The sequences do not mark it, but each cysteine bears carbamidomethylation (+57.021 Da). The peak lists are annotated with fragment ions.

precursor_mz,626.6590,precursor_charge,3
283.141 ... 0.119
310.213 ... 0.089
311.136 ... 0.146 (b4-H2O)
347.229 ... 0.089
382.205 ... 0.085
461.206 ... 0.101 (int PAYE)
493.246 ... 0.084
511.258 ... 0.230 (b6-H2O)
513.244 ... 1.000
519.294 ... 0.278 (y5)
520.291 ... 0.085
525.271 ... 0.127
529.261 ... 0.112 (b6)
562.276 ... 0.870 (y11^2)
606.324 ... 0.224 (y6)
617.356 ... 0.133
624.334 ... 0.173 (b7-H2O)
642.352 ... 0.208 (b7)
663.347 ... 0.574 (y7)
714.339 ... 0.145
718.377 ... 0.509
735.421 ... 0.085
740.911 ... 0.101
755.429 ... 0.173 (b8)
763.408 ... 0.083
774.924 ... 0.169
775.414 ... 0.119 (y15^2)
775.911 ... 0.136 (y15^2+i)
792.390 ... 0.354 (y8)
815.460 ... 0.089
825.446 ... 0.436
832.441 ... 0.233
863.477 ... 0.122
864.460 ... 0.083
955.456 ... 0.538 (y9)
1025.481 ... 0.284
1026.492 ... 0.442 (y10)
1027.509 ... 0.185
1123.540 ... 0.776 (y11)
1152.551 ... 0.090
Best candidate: EAGAVTLIPAYEGSPFGAK (confidence 99%)
PTMs: none
Theoretical neutral mass: 1876.9571 Da
Bonds covered: 10 of 18
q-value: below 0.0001
Precursor neutral mass: 1876.955 Da
Order not fixed by the main ion series: E1-A4, V5-T6, P15-K19

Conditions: Biological source: Myxococcus xanthus DK 1622. Recorded for this sample: strain: DK1622 background; material: cells. Enzymatic digestion was performed using trypsin. How were the spectra acquired? On Orbitrap Exploris 480, using HCD.